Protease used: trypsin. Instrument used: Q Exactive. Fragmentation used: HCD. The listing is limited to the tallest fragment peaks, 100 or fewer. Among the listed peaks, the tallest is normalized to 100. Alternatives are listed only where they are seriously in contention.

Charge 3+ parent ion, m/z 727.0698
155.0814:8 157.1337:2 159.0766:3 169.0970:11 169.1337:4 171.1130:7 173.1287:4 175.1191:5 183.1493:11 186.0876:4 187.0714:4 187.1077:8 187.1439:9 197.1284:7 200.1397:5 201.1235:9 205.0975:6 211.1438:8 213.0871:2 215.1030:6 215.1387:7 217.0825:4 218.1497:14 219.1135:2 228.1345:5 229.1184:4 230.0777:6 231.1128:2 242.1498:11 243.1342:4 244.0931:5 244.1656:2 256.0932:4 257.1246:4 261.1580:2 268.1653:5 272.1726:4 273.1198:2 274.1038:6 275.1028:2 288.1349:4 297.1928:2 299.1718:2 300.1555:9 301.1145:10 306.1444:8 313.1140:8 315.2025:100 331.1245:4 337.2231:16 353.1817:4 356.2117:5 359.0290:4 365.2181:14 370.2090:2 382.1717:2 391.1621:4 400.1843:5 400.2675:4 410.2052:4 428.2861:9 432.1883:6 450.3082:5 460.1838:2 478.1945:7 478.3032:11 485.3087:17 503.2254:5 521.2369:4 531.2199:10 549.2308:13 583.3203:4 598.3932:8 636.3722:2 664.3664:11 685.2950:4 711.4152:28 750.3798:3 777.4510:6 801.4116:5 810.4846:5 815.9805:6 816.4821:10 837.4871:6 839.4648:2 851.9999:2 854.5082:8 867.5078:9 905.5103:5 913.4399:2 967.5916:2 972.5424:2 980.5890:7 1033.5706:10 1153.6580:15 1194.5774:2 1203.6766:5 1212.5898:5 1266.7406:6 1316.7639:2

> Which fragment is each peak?
y(2) +AK 218.1497, y(3) +P 315.2025, y(4) +I 428.2861, y(5) +G 485.3087, y(6) +I 598.3932, y(8) +QQ 854.5082, y(9) +L 967.5916, y(11) +GE 1153.6580, y(12) +L 1266.7406, y(16)^2 815.9805, b(3) +GDT 274.1038, b(4) +G 331.1245, b(5) +F 478.1945, b(6) +A 549.2308, b(10) 913.4399, b(13) +LGE 1212.5898, y(2)-H2O 200.1397, y(2)-NH3 201.1235, y(3)-H2O 297.1928, y(8)-NH3 837.4871, b(3)-H2O 256.0932, b(4)-H2O 313.1140, b(5)-H2O 460.1838, b(6)-H2O 531.2199, b(8)-H2O 685.2950, b(13)-H2O 1194.5774, a(6) 521.2369, GPI internal 268.1653, TGF-H2O internal 288.1349, QIG internal 299.1718, LGE internal 300.1555, TGF internal 306.1444, PGPI internal 365.2181, LQQ internal 370.2090, PGPIL internal 478.3032, y(16)^2 iso1 816.4821

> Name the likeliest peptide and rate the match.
{"GDTGFAPGPILGELQQIGIPAK": "good, 90%"}

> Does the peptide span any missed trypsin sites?
There are none.

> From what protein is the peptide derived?
Large ribosomal subunit protein uL10 (rpl10, O27717, Methanothermobacter thermautotrophicus), residues 124 to 145.

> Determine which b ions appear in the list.
b3, b4, b5, b6, b10 and b13.